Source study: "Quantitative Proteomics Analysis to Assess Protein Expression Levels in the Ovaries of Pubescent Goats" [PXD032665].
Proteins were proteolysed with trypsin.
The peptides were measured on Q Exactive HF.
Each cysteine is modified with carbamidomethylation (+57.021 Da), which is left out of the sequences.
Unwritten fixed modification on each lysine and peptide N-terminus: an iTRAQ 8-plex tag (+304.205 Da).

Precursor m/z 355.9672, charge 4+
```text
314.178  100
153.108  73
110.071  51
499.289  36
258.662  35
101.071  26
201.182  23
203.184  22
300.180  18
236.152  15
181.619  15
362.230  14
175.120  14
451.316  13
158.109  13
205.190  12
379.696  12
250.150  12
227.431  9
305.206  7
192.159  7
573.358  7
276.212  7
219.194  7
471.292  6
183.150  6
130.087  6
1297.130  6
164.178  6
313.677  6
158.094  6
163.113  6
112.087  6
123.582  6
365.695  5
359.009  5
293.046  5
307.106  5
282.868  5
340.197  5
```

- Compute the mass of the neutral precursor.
  1419.840 Da = 4 × (m/z − 1.00728).

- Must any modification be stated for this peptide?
  No, nothing to report.

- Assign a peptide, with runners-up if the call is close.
  GHQMLVK (strong, 95%)

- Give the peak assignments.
  314.178 is b3++, 110.071 is H immonium, 499.289 is b2, 101.071 is Q immonium, 362.230 is b1, 451.316 is y1, 379.696 is b4++, 250.150 is b2++, 471.292 is a2

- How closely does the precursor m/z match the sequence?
  Expected m/z 355.9693; deviation -5.9 ppm.

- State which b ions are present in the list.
  b1, b2, b3 and b4.

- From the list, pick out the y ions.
  y1.

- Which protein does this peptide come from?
  Calcium homeostasis endoplasmic reticulum protein (CHERP, A0A452EIR5), residues 830 to 836 (not unique: other genes encoding it, 2).